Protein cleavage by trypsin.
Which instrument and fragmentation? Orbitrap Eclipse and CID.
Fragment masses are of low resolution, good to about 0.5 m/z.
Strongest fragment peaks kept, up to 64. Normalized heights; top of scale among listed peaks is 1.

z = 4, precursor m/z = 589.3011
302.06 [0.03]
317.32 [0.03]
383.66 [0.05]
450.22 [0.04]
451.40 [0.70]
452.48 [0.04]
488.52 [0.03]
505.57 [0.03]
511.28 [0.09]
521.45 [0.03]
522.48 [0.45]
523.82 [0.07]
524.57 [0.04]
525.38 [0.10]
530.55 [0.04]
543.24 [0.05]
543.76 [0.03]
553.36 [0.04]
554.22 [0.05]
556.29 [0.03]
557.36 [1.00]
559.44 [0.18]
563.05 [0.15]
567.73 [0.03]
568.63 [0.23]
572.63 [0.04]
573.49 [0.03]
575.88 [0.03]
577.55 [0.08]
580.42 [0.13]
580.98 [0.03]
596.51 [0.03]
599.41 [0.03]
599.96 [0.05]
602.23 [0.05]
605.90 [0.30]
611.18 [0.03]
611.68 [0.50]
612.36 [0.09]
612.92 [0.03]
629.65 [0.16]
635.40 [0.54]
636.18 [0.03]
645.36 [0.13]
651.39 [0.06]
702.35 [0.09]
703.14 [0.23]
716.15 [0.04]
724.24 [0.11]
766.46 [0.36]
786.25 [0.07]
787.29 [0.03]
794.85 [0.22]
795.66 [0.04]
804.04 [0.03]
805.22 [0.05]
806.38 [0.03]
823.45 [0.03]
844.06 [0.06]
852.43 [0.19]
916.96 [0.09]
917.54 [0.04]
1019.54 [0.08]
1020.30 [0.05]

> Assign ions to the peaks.
451.40,y1 +K[TMTpro]
522.48,y2 +A
651.39,y3 +E
766.46,y4 +D
823.45,y5 +G
559.44,b8²⁺
702.35,b11²⁺ +GDN
794.85,b13²⁺ +QG
852.43,b14²⁺ +D
916.96,b15²⁺ +E
635.40,a3
645.36,b10²⁺ or b3-H2O
452.48,y1 isotope

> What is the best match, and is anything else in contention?
* [TMTpro]-DSRPSQAAGDNQGDEAK[TMTpro] [99%]

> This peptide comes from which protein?
Thyroid hormone receptor-associated protein 3 (Thrap3, Q569Z6), residues 186 to 202.

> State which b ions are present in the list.
b8, b11, b13, b14 and b15.